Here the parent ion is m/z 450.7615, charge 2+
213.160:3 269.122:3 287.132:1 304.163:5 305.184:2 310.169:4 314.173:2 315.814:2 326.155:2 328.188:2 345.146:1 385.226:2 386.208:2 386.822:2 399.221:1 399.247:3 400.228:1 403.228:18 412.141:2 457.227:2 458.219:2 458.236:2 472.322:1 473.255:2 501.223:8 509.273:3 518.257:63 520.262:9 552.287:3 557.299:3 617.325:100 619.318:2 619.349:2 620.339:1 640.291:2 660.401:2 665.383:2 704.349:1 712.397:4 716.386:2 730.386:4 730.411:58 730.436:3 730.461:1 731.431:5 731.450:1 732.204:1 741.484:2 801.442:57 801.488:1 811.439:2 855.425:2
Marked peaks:
304.163  y2 +ER
403.228  y3 +V
518.257  y4 +D
617.325  y5 +V
730.411  y6 +I
801.442  y7 +A
287.132  y2-NH3
385.226  y3-H2O
386.208  y3-NH3
501.223  y4-NH3
712.397  y6-H2O
213.160  internal-IV
314.173  internal-VDV
328.188  internal-IVD
399.221  internal-AIVD
Possible identities:
1) VAIVDVER - 0.99
Elemental formula: C39H69N11O13
Mass error: +0.9 ppm
Bonds covered: 6 of 7
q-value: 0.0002
Precursor neutral mass: 899.508 Da
Stretches of unproven order: E7-R8

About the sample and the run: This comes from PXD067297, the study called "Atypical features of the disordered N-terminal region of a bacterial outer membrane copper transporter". Organism(s): Caulobacter vibrioides NA1000. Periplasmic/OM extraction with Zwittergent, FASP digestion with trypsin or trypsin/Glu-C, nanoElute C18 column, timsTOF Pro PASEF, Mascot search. Experimental condition: strain: NA1000; medium: PYE. The proteins had been digested by trypsin. Spectra from timsTOF Pro.